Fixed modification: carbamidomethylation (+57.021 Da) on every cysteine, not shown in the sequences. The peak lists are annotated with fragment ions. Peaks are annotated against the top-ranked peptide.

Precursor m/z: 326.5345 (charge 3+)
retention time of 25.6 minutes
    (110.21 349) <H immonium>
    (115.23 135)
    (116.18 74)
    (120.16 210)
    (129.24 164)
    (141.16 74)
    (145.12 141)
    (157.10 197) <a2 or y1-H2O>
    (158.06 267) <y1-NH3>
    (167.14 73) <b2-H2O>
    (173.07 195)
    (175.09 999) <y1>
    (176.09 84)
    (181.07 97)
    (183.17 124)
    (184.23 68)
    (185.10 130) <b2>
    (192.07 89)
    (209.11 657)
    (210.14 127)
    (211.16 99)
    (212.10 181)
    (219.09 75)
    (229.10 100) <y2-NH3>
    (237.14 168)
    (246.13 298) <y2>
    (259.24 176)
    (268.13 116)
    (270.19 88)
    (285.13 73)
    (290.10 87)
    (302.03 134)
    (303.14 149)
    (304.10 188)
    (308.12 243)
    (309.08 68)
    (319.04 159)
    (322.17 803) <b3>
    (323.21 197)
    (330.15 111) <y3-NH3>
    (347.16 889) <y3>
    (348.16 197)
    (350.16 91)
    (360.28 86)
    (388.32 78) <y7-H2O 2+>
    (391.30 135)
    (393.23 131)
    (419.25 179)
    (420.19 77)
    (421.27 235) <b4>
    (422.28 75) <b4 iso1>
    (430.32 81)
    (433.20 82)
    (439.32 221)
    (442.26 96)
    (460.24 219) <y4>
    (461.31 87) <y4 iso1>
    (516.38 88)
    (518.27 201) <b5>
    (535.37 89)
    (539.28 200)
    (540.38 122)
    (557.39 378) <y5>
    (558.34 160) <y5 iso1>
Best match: LAHVPLTAR
Confidence: 99%
PTMs: none
Monoisotopic mass: 976.5818 Da
Matched intensity: 47%
Bond coverage: 7 of 8
Neutral mass: 976.582 Da
Residues the ladder does not order: L1-A2

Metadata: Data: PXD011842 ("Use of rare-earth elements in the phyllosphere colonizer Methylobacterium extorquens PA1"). Sample origin: Methylorubrum extorquens PA1. Experimental condition: strain: PA1; material: bacterial cells. The protein sample was treated with trypsin for digestion. Fragmentation by HCD; spectra measured on Orbitrap Fusion. Fragment m/z values are accurate only to about 0.5.